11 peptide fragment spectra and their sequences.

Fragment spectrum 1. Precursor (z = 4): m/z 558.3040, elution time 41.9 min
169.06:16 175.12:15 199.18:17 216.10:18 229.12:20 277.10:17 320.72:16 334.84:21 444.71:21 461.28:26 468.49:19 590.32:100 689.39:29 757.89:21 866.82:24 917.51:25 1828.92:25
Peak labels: {"175.12": "y1 +R", "461.28": "y4 +ASK", "590.32": "y5 +E", "689.39": "y6 +V", "917.51": "y8 +DL", "169.06": "b2-17", "216.10": "NT internal", "229.12": "LD internal"}
Possible identities:
1) ANTLDKVESEILDLVEASKR: 0.90
Precursor mass error: +0.7 ppm | Share of listed intensity explained: 58% | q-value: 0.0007

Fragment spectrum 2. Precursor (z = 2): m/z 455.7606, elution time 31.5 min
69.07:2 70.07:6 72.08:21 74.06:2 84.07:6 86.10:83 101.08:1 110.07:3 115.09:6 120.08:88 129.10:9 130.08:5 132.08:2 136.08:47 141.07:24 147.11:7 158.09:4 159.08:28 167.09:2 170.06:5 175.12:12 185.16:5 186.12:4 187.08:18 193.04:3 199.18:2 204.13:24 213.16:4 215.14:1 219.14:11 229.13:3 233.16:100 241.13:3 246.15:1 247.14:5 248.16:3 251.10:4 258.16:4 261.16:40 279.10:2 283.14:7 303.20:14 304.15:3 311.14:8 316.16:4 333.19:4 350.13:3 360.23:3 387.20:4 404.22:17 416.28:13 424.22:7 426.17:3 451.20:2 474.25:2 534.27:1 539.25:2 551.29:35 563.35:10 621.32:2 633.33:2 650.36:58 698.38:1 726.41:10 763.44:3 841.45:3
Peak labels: {"175.12": "y1 +R", "246.15": "y2 +A", "333.19": "y3 +S", "404.22": "y4 +A", "551.29": "y5 +F", "650.36": "y6 +V", "763.44": "y7 +I", "261.16": "b2 +FI", "360.23": "b3 +V", "158.09": "y1-17", "229.13": "y2-17", "316.16": "y3-17", "387.20": "y4-17", "534.27": "y5-17", "633.33": "y6-17", "233.16": "a2", "247.14": "VF internal", "72.08": "imm(V)", "86.10": "imm(L/I)", "120.08": "imm(F)"}
Possible identities:
1) FIVFASAR: 0.99
Precursor mass error: -0.6 ppm | Share of listed intensity explained: 60% | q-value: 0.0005

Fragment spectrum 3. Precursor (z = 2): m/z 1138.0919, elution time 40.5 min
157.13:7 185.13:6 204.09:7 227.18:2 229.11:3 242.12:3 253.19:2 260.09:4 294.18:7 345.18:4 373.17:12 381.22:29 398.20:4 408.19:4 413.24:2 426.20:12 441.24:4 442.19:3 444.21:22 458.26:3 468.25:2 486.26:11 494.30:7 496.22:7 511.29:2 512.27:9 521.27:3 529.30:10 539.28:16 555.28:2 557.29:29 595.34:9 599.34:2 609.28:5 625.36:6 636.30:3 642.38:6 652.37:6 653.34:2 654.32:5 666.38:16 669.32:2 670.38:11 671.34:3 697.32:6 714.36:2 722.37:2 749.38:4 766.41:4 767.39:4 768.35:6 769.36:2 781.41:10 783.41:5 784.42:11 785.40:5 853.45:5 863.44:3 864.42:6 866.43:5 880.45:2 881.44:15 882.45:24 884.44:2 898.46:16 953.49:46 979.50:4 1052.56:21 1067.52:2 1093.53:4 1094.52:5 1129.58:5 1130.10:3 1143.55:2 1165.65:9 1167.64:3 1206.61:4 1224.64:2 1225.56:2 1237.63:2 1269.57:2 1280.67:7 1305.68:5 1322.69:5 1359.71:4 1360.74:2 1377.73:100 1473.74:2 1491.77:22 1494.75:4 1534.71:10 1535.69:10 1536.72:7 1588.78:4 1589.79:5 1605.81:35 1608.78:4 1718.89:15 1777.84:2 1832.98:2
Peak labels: {"294.18": "y2 +FK", "381.22": "y3 +S", "494.30": "y4 +I", "595.34": "y5 +T", "666.38": "y6 +A", "781.41": "y7 +D", "882.45": "y8 +T", "953.49": "y9 +A", "1052.56": "y10 +V", "1165.65": "y11 +L", "1280.67": "y12 +D", "1377.73": "y13 +P", "1491.77": "y14 +N", "1605.81": "y15 +N", "1718.89": "y16 +L", "185.13": "b2 +AI", "444.21": "b5 +GSD", "557.29": "b6 +L", "670.38": "b7 +L", "784.42": "b8 +N", "898.46": "b9 +N", "1322.69": "b13", "1359.71": "y13-18", "1473.74": "y14-18", "1588.78": "y15-17", "426.20": "b5-18", "539.28": "b6-18", "652.37": "b7-18", "766.41": "b8-18", "767.39": "b8-17", "880.45": "b9-18", "881.44": "b9-17", "1093.53": "b11-17", "1305.68": "b13-17", "529.30": "a6", "642.38": "a7", "1129.58": "parent-17(2+)", "227.18": "LL internal", "260.09": "GSD internal", "373.17": "IGSD internal", "1094.52": "b11-17 isotope", "1589.79": "y15-17 isotope"}
Possible identities:
1) AIGSDLLNNPDLVATDATISFK: 0.99
Precursor mass error: -2.2 ppm | Share of listed intensity explained: 72% | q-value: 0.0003

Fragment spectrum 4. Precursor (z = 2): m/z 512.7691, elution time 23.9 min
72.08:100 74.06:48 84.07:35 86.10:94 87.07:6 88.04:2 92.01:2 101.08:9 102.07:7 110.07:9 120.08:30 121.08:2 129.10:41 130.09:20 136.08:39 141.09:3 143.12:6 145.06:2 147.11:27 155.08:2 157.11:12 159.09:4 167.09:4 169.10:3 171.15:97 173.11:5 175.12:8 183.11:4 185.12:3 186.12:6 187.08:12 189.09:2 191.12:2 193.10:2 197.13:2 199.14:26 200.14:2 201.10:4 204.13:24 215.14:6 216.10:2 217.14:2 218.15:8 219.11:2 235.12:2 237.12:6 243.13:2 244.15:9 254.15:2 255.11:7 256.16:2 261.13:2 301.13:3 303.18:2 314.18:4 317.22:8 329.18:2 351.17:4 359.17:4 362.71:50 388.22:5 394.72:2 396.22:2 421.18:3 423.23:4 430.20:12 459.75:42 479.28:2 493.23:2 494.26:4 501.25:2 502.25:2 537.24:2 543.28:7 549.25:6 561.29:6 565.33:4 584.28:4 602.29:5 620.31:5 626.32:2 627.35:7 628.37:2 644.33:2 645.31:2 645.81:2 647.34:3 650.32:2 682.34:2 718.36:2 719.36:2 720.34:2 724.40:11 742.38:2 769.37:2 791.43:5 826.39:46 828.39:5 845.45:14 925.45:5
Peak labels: {"147.11": "y1 +K", "218.15": "y2 +A", "494.26": "y4 +FE", "682.34": "y6 +ST", "769.37": "y7 +S", "826.39": "y8 +G", "199.14": "b2 +VV", "256.16": "b3 +G", "129.10": "y1-18", "200.14": "y2-18", "329.18": "y3-18", "171.15": "a2", "72.08": "imm(V)", "74.06": "imm(T)"}
Possible identities:
1) VVGSSTFEAK: 0.99
Precursor mass error: -0.0 ppm | Share of listed intensity explained: 38% | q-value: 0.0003

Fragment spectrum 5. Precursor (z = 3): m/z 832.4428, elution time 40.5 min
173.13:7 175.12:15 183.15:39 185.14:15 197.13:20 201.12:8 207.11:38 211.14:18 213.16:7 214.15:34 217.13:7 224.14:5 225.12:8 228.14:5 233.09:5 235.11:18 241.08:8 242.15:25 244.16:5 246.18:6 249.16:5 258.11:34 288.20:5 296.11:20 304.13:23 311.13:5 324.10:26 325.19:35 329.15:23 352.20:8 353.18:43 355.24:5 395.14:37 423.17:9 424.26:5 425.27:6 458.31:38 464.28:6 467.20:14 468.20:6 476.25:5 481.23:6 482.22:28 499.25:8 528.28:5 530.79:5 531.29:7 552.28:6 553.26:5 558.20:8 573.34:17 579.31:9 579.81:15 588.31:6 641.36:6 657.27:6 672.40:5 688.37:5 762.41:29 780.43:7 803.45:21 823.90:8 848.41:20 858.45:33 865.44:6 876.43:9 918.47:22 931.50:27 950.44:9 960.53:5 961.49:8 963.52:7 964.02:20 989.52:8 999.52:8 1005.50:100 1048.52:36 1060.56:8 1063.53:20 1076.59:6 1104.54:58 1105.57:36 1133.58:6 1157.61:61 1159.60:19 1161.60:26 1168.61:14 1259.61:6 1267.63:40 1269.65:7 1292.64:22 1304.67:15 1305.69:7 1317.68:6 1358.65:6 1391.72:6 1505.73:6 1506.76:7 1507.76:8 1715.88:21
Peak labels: {"246.18": "y2 +VK", "197.13": "y3(2+) +F", "464.28": "y4 +A", "688.37": "y6 +HS", "848.41": "y7 +C(cam)", "961.49": "y8 +I", "1048.52": "y9 +S", "1161.60": "y10 +L", "1292.64": "y11 +M", "1391.72": "y12 +V", "1715.88": "y15 +PLN", "858.45": "y15(2+)", "963.52": "y17(2+) +PI", "242.15": "b2 +QI", "499.25": "b4 +QE", "780.43": "b7 +API", "224.14": "b2-18", "225.12": "b2-17", "352.20": "b3-18", "353.18": "b3-17", "481.23": "b4-18", "482.22": "b4-17", "552.28": "b5-18", "553.26": "b5-17", "762.41": "b7-18", "1317.68": "b12-17", "214.15": "a2", "325.19": "PLN internal", "424.26": "PLNV internal"}
Possible identities:
1) QIQEAPIPLNVMLSIC(cam)HSAFVK: 0.99
Precursor mass error: -0.4 ppm | Share of listed intensity explained: 30% | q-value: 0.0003

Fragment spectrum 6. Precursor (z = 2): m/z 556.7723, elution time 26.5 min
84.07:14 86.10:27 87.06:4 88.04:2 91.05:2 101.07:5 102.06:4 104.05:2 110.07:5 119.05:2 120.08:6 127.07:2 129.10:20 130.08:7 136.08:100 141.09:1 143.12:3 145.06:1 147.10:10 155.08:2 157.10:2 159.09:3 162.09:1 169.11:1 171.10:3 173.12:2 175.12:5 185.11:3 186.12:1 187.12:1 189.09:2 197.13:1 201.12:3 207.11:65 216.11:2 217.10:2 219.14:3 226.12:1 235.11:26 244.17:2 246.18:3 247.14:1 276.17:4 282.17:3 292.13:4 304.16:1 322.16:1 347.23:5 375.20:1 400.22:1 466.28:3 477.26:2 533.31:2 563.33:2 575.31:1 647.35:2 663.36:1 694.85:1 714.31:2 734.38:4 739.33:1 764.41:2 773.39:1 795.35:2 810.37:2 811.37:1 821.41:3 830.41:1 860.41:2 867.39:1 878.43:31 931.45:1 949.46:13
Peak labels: {"246.18": "y2 +VK", "347.23": "y3 +T", "533.31": "y4 +W", "647.35": "y5 +N", "734.38": "y6 +S", "821.41": "y7 +S", "878.43": "y8 +G", "949.46": "y9 +A", "235.11": "b2 +YA", "292.13": "b3 +G", "217.10": "b2-18", "207.11": "a2", "145.06": "GS internal", "201.12": "TV internal", "136.08": "imm(Y)", "159.09": "imm(W)"}
Possible identities:
1) YAGSSNWTVK: 0.99
Precursor mass error: +0.2 ppm | Share of listed intensity explained: 59% | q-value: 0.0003

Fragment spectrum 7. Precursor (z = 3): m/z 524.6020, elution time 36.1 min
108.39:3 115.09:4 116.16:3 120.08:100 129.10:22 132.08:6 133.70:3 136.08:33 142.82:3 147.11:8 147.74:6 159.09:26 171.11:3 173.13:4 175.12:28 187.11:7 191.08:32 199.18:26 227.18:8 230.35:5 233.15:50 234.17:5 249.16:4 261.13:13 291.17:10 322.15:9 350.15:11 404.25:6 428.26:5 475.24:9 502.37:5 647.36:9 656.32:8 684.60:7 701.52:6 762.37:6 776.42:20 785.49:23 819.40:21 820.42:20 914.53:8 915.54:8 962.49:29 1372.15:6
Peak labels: {"147.11": "y1 +K", "291.17": "y3 +SG", "404.25": "y4 +I", "776.42": "y7 +EDK", "962.49": "y8 +W", "656.32": "y10(2+) +YW", "129.10": "y1-18", "187.11": "y2-17", "322.15": "YW-28 internal", "350.15": "YW internal", "120.08": "imm(F)", "136.08": "imm(Y)", "159.09": "imm(W)"}
Possible identities:
1) FLYWWEDKISGK: 0.99
Precursor mass error: +1.4 ppm | Share of listed intensity explained: 46% | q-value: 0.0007

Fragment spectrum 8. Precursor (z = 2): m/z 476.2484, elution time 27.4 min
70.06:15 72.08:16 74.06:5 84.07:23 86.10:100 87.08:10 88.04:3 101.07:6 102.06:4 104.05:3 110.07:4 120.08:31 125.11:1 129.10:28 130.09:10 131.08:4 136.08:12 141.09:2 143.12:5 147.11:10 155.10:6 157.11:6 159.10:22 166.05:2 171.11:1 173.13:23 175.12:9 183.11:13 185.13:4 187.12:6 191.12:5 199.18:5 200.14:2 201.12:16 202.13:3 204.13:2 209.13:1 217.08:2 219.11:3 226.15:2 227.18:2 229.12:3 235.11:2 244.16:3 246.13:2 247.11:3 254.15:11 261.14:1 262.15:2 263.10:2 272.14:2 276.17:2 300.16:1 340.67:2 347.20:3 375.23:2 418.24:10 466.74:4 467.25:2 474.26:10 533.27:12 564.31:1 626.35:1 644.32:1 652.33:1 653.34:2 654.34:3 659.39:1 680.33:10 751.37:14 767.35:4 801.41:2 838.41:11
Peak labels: {"175.12": "y1 +R", "276.17": "y2 +T", "347.20": "y3 +A", "418.24": "y4 +A", "533.27": "y5 +D", "680.33": "y6 +F", "340.67": "y6(2+)", "751.37": "y7 +A", "838.41": "y8 +S", "201.12": "b2 +LS", "157.11": "y1-18", "183.11": "b2-18", "254.15": "b3-18", "173.13": "a2", "467.25": "parent-18(2+)", "191.12": "AF-28 internal", "219.11": "AF internal", "235.11": "FD-28 internal", "263.10": "FD internal", "74.06": "imm(T)", "86.10": "imm(L/I)", "88.04": "imm(D)", "120.08": "imm(F)", "202.13": "b2 isotope"}
Possible identities:
1) LSAFDAATR: 0.99
Precursor mass error: +0.1 ppm | Share of listed intensity explained: 53% | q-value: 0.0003

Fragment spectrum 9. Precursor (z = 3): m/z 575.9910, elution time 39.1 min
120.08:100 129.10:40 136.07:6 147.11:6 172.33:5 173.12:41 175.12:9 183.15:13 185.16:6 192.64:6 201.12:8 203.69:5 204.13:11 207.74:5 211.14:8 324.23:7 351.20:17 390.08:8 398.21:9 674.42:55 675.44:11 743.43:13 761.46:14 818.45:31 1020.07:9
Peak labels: {"147.11": "y1 +K", "204.13": "y2 +G", "351.20": "y3 +F", "674.42": "y6 +PLL", "761.46": "y7 +S", "818.45": "b8", "129.10": "y1-18", "211.14": "b2-17", "201.12": "SL internal", "324.23": "PLL internal", "120.08": "imm(F)"}
Possible identities:
1) KVFGEGSLFSPLLFGK: 0.90
Precursor mass error: +0.6 ppm | Share of listed intensity explained: 67% | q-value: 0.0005

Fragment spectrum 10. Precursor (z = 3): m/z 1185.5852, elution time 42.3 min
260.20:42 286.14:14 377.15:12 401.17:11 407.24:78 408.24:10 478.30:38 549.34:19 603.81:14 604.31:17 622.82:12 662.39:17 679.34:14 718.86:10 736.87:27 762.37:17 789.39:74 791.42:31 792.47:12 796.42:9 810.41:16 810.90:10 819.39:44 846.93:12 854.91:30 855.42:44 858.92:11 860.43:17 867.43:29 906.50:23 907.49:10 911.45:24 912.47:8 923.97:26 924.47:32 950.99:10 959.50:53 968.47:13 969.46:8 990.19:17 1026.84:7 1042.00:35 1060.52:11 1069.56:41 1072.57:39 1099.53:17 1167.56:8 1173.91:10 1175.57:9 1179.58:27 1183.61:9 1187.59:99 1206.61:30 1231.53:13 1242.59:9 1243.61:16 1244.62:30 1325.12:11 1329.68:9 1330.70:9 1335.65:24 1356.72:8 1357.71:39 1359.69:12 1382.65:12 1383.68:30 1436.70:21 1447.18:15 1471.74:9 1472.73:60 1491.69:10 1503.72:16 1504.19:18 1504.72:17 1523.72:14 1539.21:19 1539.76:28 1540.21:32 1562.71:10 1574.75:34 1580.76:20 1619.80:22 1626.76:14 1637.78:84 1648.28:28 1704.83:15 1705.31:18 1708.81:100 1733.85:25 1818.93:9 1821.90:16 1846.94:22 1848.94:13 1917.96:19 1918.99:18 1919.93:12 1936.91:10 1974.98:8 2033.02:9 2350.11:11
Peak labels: {"260.20": "y2 +LK", "478.30": "y4 +AF", "549.34": "y5 +A", "906.50": "y8 +DEL", "1069.56": "y9 +Y", "1206.61": "y10 +H", "603.81": "y10(2+)", "1335.65": "y11 +E", "1436.70": "y12 +T", "718.86": "y12(2+)", "1523.72": "y13 +S", "762.37": "y13(2+)", "1580.76": "y14 +G", "1637.78": "y15 +G", "819.39": "y15(2+)", "1708.81": "y16 +A", "854.91": "y16(2+)", "1821.90": "y17 +I", "911.45": "y17(2+)", "968.47": "y18(2+) +N", "1042.00": "y19(2+) +F", "1099.53": "y20(2+) +D", "1383.68": "y26(2+)", "789.39": "b7", "860.43": "b8 +A", "959.50": "b9 +V", "1072.57": "b10 +L", "1187.59": "b11 +D", "1244.62": "b12 +G", "622.82": "b12(2+)", "1357.71": "b13 +I", "1472.73": "b14 +D", "736.87": "b14(2+)", "1619.80": "b15 +F", "810.41": "b15(2+)", "1733.85": "b16 +N", "867.43": "b16(2+)", "1846.94": "b17 +I", "923.97": "b17(2+)", "1917.96": "b18 +A", "1974.98": "b19 +G", "1243.61": "b24(2+)", "1325.12": "b25(2+) +Y", "1382.65": "b26(2+) +D", "1447.18": "b27(2+) +E", "1503.72": "b28(2+) +L", "1539.21": "b29(2+) +A", "1574.75": "b30(2+) +A", "1648.28": "b31(2+) +F", "1704.83": "b32(2+) +L", "2350.11": "y22-18", "1175.57": "y22-18(2+)", "858.92": "b16-17(2+)", "950.99": "b18-17(2+)", "1818.93": "a17", "1179.58": "parent-18(3+)", "286.14": "LGD internal", "377.15": "DFN internal", "401.17": "DGID internal", "604.31": "y10(2+) isotope", "855.42": "y16(2+) isotope", "924.47": "b17(2+) isotope"}
Possible identities:
1) YSRPLGDAVLDGIDFNIAGGSTEHYDELAAFLK: 0.99
Precursor mass error: -0.8 ppm | Share of listed intensity explained: 75% | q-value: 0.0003

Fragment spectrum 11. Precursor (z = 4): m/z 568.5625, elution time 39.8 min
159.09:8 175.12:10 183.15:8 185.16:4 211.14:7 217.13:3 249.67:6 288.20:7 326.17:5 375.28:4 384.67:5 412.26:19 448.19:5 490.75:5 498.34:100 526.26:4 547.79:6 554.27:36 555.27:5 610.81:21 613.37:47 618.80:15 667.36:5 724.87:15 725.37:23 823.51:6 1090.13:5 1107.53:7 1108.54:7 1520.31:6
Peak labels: {"175.12": "y1 +R", "288.20": "y2 +L", "498.34": "y4 +PL", "249.67": "y4(2+)", "613.37": "y5 +D", "823.51": "y7 +PI", "412.26": "y7(2+)", "1107.53": "b10", "554.27": "b10(2+)", "610.81": "b11(2+) +L", "667.36": "b12(2+) +L", "724.87": "b13(2+) +D", "185.16": "a2", "183.15": "PI-28 internal", "211.14": "PI internal", "326.17": "LDP internal", "159.09": "imm(W)", "725.37": "b13(2+) isotope", "1108.54": "b10 isotope"}
Possible identities:
1) VIHGRDDWAGLLDPIDPLLR: 0.90
Precursor mass error: +1.6 ppm | Share of listed intensity explained: 84% | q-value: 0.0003

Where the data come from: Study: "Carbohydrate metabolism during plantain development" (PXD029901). In terms of species, the sample is from Musa AAB Group. Conditions of this sample: material: fruit pulp; extract: phenol extraction, ammonium acetate precipitation, tryptic digest. The proteins were cleaved with trypsin. Measured on Q Exactive.